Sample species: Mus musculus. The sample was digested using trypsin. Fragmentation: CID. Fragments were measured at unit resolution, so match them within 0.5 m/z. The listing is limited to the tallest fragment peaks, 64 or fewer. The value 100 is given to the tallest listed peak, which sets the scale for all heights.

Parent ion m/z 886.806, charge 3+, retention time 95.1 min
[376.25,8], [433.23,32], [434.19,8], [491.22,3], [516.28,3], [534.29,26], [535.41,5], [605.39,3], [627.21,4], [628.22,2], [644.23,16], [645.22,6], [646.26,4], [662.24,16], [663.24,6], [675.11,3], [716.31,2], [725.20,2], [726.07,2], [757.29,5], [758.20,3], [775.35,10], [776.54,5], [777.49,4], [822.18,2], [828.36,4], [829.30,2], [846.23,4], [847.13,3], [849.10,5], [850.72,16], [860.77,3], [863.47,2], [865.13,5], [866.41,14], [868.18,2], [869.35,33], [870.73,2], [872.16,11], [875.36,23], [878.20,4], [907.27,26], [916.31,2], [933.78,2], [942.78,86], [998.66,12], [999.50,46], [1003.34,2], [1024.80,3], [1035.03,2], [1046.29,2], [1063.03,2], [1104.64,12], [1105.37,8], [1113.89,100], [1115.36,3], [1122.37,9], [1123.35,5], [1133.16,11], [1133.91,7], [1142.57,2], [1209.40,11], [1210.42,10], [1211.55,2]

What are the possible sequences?
(tmt)-FAQC(cam)LC(cam)LSPTYELALQTGK(tmt) - secure

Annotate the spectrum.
[(376.25, "y1"), (433.23, "y2"), (434.19, "y2 isotope"), (516.28, "y3-H2O"), (534.29, "y3"), (535.41, "y3 isotope"), (644.23, "y4-H2O"), (662.24, "y4"), (663.24, "y4 isotope"), (725.20, "y11 2+"), (757.29, "y5-H2O"), (758.20, "y5-H2O isotope"), (775.35, "y5"), (776.54, "y5 isotope"), (828.36, "y6-H2O"), (829.30, "y6-H2O isotope"), (850.72, "b12 2+"), (907.27, "b13 2+"), (942.78, "b14 2+"), (999.50, "b15 2+"), (1104.64, "b17-H2O 2+"), (1105.37, "b7-NH3"), (1113.89, "b17 2+"), (1122.37, "b7"), (1123.35, "b7 isotope"), (1133.16, "b18-H2O 2+ or y18-NH3 2+"), (1209.40, "b8"), (1210.42, "b8 isotope")]

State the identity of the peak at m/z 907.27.
Identity of m/z 907.27: b13 2+ - the first 13 residues (FAQCLCLSPTYEL), charge 2+.